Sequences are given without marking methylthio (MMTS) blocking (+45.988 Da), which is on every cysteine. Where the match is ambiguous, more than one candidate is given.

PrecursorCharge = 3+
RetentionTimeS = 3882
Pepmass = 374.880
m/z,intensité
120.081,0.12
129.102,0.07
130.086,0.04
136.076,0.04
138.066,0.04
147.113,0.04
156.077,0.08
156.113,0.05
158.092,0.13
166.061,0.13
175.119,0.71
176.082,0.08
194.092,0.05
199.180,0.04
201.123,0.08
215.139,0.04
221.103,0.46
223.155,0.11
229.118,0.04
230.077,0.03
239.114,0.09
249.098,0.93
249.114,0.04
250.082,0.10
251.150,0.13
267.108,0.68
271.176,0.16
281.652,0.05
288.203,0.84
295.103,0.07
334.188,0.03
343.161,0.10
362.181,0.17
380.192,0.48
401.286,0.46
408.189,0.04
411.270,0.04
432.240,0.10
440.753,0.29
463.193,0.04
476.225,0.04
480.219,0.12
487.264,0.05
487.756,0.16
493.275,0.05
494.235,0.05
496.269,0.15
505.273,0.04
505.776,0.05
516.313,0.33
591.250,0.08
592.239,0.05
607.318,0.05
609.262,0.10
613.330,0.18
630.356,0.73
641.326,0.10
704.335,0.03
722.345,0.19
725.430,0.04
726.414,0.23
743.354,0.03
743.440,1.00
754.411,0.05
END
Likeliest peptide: IEHLNDLLR (firm, 99%)
Formula: C49H83N15O15; Calculated mass: 1121.6193 Da; Intensity explained: 79%; Bonds covered: 8 of 8; Precursor neutral mass: 1121.618 Da; Residues whose order the peaks leave open: none
Assignments:
  743.440 y6
  249.098 internal-EH-H2O
  288.203 y2
  630.356 y5
  175.119 y1
  267.108 internal-EH
  380.192 b3
  401.286 y3
  516.313 y4
  440.753 y7++
  726.414 y6-NH3
  722.345 b6
  613.330 y5-NH3
  362.181 b3-H2O
  271.176 y2-NH3
  496.269 y8-H2O++
  158.092 y1-NH3
  251.150 internal-HL
  480.219 internal-HLND
  223.155 internal-HL-CO
  432.240 y7-NH3++
  343.161 internal-LND
  239.114 internal-EH-CO
  201.123 internal-DL-CO
  494.235 internal-EHLN
  493.275 b4
  505.776 y8++ 13C
  607.318 b5
  215.139 a2
  505.273 y8++
  725.430 y6-H2O
  229.118 internal-DL
  704.335 b6-H2O
  230.077 internal-ND

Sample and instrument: The sample was taken from Marchantia polymorpha. Peptides were generated by digestion with trypsin. Fragmentation: HCD; instrument: Orbitrap Exploris 480.